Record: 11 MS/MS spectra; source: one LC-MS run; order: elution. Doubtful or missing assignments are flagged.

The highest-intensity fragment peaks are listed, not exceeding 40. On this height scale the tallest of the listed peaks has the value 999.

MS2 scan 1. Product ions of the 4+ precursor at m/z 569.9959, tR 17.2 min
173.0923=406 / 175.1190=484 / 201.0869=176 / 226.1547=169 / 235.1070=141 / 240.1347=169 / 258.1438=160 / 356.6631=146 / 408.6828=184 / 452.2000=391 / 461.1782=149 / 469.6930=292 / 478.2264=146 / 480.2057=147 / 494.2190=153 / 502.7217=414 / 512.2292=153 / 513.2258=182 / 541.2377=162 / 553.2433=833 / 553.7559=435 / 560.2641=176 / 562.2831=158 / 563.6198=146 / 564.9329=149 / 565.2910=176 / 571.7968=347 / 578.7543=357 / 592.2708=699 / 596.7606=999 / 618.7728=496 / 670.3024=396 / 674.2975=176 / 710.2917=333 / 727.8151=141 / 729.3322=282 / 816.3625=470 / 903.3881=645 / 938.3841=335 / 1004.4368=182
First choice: MPHNQSQDFSTTSSHNSSER - 0.99
Monoisotopic mass: 2275.9512 Da
Bonds covered: 12 of 19
Organism: Mus musculus
Ion assignments: y11++ 596.7606; y10++ 553.2433; y5+ 592.2708; y8+ 903.3881; y1+ 175.1190; y7+ 816.3625; y9++ 502.7217; y12++ 670.3024; y8++ 452.2000; b8+ 938.3841; b8++ 469.6930; y6+ 729.3322; y7++ 408.6828; y9+ 1004.4368; y9-NH3++ 494.2190; b8-NH3++ 461.1782; b4+ 480.2057; y4+ 478.2264; internal-FS 235.1070; y13++ 727.8151

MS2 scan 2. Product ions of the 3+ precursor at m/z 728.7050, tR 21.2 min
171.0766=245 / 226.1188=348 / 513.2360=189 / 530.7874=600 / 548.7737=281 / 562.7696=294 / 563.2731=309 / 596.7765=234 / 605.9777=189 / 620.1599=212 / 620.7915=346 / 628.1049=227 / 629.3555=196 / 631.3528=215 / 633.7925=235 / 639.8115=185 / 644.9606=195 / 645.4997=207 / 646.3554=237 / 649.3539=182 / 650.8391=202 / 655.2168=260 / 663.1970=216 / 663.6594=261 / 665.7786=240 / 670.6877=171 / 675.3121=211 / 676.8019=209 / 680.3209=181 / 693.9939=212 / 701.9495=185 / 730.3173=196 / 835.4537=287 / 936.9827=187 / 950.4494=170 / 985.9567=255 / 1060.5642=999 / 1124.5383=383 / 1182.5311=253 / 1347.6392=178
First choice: SSHGSSKPQEVPQSVTATAASK - 0.60; alternatively anything else - 0.40
Ion assignments: y11+ 1060.5642; y11++ 530.7874; b11+ 1124.5383; b11++ isotope 563.2731; b11++ 562.7696; y9+ 835.4537; b10++ 513.2360; y19++ 936.9827; y7+ 649.3539

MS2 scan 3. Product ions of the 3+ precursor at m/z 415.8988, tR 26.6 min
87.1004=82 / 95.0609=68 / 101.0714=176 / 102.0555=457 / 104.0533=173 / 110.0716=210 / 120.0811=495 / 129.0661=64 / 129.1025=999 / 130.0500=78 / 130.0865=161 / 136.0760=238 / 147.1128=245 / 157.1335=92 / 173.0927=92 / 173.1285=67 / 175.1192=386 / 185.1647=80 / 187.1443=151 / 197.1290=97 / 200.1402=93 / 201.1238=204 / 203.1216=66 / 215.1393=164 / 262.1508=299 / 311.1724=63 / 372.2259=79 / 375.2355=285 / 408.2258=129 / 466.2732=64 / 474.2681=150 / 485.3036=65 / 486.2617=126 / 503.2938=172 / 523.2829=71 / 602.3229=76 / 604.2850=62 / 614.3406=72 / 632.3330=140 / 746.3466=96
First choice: AKTALEEQLSR - 0.99
Monoisotopic mass: 1244.6725 Da
Bonds covered: 8 of 10
Ion assignments: imm E 102.0555; y1+ 175.1192; y2+ 262.1508; y3+ 375.2355; imm Q 101.0714; y4+ 503.2938; y5+ 632.3330; y4-NH3+ 486.2617; b2+ 200.1402; b4+ 372.2259; b6+ 614.3406; b5+ 485.3036

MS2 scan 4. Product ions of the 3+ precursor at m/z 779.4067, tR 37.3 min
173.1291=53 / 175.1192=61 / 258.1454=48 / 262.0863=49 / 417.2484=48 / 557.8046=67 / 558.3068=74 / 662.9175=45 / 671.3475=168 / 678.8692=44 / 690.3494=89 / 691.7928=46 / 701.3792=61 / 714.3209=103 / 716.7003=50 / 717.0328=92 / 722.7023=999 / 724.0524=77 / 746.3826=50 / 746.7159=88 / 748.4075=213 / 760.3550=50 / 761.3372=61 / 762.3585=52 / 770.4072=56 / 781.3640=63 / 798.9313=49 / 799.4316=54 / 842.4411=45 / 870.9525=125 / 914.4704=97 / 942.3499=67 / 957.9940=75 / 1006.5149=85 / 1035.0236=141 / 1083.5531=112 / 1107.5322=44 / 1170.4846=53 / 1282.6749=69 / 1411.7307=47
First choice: VAPGPSSGSTPGQVPGSSALSSPRR - 0.90
Monoisotopic mass: 2335.1880 Da
Bonds covered: 12 of 24
Organism: Homo sapiens
Ion assignments: y23+++ 722.7023; y15++ 748.4075; y22++ 1035.0236; y18++ 870.9525; y23++ 1083.5531; y19++ 914.4704; y22+++ 690.3494; y24+++ isotope 746.7159; y21++ 1006.5149; y20++ 957.9940; y11++ isotope 558.3068; y11++ 557.8046; y1+ 175.1192; y16++ isotope 799.4316; y24+++ 746.3826; y16++ 798.9313; y17++ 842.4411

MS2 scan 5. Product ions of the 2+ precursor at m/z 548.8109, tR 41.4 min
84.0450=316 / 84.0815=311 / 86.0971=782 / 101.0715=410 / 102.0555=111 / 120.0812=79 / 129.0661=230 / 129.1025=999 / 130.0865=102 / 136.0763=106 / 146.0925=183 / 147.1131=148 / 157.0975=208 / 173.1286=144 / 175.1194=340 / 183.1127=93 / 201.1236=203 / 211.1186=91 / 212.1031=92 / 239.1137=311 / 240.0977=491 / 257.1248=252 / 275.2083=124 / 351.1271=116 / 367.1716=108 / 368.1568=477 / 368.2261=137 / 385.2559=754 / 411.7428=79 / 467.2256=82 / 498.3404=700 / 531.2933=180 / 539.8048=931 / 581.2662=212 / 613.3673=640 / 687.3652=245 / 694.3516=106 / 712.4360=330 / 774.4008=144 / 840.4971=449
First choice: QQQVDIPLR - 0.99
Monoisotopic mass: 1095.6037 Da
Bonds covered: 6 of 8
Organism: Homo sapiens
Ion assignments: parent-H2O++ 539.8048; imm L/I 86.0971; y3+ 385.2559; y4+ 498.3404; y5+ 613.3673; b2-NH3+ 240.0977; b3-NH3+ 368.1568; y7+ 840.4971; a1+ 101.0715; y1+ 175.1194; y6+ 712.4360; imm Q-NH3 84.0450; b2-H2O+ 239.1137; b2+ 257.1248; b5-H2O+ 581.2662; y3-NH3+ 368.2261; b3-H2O+ 367.1716; b6-H2O+ 694.3516; b4-NH3+ 467.2256; y7-H2O++ 411.7428

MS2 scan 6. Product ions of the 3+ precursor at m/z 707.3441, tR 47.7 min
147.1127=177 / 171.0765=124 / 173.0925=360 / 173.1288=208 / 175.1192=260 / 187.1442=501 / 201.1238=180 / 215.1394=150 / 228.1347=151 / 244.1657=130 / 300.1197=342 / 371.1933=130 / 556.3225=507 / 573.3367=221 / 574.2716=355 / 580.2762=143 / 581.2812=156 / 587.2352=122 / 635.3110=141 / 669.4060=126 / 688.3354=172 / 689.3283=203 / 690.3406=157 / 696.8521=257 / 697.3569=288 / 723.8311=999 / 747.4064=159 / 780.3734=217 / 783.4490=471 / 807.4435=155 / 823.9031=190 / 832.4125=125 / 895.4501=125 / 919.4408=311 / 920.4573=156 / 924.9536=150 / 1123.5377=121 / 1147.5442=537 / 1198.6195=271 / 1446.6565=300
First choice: TATSLSLPSDPMGDSSPGSGKK - 0.90
Monoisotopic mass: 2119.0103 Da
Bonds covered: 7 of 21
Organism: Homo sapiens
Ion assignments: y15++ 723.8311; y12+ 1147.5442; b2+ 173.0925; y12++ 574.2716; internal-PSD 300.1197; y15+ 1446.6565; y6+ 573.3367; y16++ 780.3734; y1+ 147.1127; y8+ 747.4064
Probably mixed in: TLSDNVNLPQGVR (2+, m/z 706.88): y1+ 175.1192; b2+ 215.1394; y5+ 556.3225; y6+ 669.4060; y7+ 783.4490; y11+ 1198.6195

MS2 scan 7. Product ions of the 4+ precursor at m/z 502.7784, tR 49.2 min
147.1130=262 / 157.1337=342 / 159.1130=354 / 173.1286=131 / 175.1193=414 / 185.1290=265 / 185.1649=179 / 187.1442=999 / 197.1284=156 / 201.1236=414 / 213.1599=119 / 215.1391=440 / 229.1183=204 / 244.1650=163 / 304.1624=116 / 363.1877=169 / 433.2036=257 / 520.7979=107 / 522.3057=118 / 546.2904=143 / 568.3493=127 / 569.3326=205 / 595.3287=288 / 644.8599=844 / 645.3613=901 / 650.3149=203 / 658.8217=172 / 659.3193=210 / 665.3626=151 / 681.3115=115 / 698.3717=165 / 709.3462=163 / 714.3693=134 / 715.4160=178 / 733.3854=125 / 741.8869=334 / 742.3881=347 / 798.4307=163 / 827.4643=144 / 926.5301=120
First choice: ALVELSGNSPHDVSSVLKR - 0.90
Monoisotopic mass: 2007.0749 Da
Bonds covered: 6 of 18
Organism: Homo sapiens
Ion assignments: y1+ 175.1193; y14++ isotope 742.3881; a2+ 157.1337; y14++ 741.8869; b2+ 185.1290; y13++ 698.3717; y15++ 798.4307; y9++ 520.7979

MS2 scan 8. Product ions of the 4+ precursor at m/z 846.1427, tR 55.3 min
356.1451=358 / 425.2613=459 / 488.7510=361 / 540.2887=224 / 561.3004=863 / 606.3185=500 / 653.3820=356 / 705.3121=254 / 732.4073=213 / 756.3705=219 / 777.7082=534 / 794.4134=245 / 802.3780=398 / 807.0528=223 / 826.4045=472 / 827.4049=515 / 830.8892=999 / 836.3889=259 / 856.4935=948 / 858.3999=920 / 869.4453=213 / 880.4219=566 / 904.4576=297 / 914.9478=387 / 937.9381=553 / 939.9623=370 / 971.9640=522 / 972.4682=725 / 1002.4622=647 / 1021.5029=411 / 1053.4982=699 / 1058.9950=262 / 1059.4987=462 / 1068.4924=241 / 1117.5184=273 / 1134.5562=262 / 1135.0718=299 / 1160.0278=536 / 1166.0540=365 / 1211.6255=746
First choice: WTC[+57.0215]TQSSISPQYNIC[+57.0215]EQM[+15.9949]VQIRDDHIR - 0.90
Monoisotopic mass: 3380.5336 Da
Bonds covered: 8 of 26
Ion assignments: y13++ 858.3999; y15++ isotope 972.4682; y16++ 1053.4982; y18+++ 777.7082; y15++ 971.9640; y13-CH4SO++ 826.4045; y3+ 425.2613; y16-CH4SO++ 1021.5029; y14++ 914.9478; y15-CH4SO++ 939.9623; y18++ 1166.0540; y17++ 1117.5184; y4+ 540.2887

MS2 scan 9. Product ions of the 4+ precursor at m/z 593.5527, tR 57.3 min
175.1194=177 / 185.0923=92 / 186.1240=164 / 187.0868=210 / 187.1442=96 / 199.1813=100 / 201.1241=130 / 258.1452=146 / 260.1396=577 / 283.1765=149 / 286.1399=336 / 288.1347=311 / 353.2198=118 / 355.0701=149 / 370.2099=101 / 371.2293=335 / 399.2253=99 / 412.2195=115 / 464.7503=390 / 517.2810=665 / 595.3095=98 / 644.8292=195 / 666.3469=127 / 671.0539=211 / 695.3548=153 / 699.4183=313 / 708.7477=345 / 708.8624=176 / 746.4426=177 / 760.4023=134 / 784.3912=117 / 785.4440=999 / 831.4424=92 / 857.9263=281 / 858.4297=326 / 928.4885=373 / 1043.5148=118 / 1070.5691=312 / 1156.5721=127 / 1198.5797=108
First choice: TWSPGKPFDQALDPAKDPC[+57.0215]LK - 0.90
Monoisotopic mass: 2370.1678 Da
Bonds covered: 8 of 20
Organism: Homo sapiens
Ion assignments: y4+ 517.2810; a2+ 260.1396; y8++ 464.7503; y8+ 928.4885; y15++ isotope 858.4297; b2+ 288.1347; y15++ 857.9263; y19+++ 695.3548; internal-PGK 283.1765; y6+ 760.4023; y18+++ 666.3469; y9+ 1043.5148; internal-DPAK 412.2195; internal-SPGK 370.2099; y7+ 831.4424

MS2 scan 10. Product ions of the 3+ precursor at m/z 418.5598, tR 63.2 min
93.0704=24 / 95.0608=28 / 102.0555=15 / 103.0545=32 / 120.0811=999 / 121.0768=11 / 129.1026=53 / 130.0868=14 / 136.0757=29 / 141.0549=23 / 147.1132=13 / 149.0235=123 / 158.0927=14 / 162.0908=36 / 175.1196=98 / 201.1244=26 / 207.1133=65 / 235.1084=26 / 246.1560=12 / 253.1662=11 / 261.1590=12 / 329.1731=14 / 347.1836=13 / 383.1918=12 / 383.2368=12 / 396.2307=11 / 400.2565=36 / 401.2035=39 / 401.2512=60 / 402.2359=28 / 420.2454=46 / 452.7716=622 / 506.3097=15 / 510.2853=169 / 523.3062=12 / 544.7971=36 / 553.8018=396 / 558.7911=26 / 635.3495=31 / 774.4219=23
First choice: FSDLRELFAR - 0.99
Monoisotopic mass: 1252.6564 Da
Bonds covered: 8 of 9
Organism: Homo sapiens
Ion assignments: imm F 120.0811; y7++ 452.7716; y9++ 553.8018; y8++ 510.2853; y1+ 175.1196; a2+ 207.1133; y9-H2O++ 544.7971; y5+ 635.3495; b2+ 235.1084; y6-NH3+ 774.4219; imm E 102.0555; y4+ 506.3097; y1-NH3+ 158.0927; internal-LF 261.1590; y2+ 246.1560; y6++ 396.2307

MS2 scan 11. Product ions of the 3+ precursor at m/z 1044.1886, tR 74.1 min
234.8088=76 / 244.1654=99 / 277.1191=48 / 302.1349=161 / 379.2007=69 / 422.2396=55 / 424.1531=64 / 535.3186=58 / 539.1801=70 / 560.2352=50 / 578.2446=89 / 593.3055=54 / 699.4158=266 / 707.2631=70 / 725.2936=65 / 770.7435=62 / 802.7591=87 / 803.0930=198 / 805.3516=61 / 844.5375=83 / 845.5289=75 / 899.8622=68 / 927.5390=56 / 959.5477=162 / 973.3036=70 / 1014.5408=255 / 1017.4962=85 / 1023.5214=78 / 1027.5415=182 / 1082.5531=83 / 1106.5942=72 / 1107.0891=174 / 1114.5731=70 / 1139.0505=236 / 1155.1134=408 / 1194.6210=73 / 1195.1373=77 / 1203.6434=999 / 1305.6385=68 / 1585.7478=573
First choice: SVDFEM[+15.9949]PPPSPPLNLHELSGPAEGASLTPK - 0.90
Monoisotopic mass: 3129.5329 Da
Bonds covered: 9 of 29
Organism: Homo sapiens
Ion assignments: y24++ 1203.6434; y23++ 1155.1134; y20++ 1014.5408; y11+ 1027.5415; y22++ isotope 1107.0891; b3+ 302.1349; y2+ 244.1654; b5+ 578.2446; y24-H2O++ 1194.6210; y22++ 1106.5942; internal-DFEM[+15.9949] 539.1801; y12+ 1114.5731; b6-H2O+ 707.2631; internal-PPPS 379.2007; internal-FEM[+15.9949] 424.1531; internal-PPLN 422.2396; b5-H2O+ 560.2352; internal-FE 277.1191

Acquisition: Organisms in this study: Homo sapiens and Mus musculus. Experimental condition: strain: hiPSC-derived induced neurons; material: induced neurons; time: 3 weeks; extract: postsynaptic density fraction. Proteolysis was carried out with trypsin. The fragmentation method was HCD, and the measurements were made on Q Exactive.